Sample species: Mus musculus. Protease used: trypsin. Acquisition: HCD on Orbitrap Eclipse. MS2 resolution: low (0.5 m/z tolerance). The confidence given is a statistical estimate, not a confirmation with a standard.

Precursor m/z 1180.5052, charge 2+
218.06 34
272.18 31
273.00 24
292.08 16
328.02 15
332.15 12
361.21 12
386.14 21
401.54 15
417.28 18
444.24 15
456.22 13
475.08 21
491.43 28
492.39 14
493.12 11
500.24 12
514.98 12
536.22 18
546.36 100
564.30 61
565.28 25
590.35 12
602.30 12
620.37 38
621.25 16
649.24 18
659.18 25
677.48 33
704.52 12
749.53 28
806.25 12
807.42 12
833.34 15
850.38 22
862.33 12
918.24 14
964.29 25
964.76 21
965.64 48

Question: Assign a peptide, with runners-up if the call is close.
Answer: SGFSGGAIEC(+57.02)ETAENTEEC(+57.02)IAK (confidence 99%)

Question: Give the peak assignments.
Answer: 546.36 b7-H2O, 564.30 b7, 620.37 y5, 218.06 y2, 677.48 b8, 491.43 y4, 749.53 y6, 565.28 b7 M+1, 964.29 y8, 850.38 y7, 536.22 a7, 649.24 a8, 292.08 b3, 621.25 y5 M+1, 833.34 y7-NH3 or y14-H2O^2, 806.25 b9, 602.30 y5-H2O, 361.21 b4-H2O, 493.12 b6

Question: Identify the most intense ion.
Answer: Ion: b7-H2O. m/z: 546.36. Corresponds to the first 7 residues (SGFSGGA), charge 1+ after loss of water.

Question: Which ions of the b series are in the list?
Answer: b3, b6, b7, b8 and b9.

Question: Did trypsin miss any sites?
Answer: Count: 0.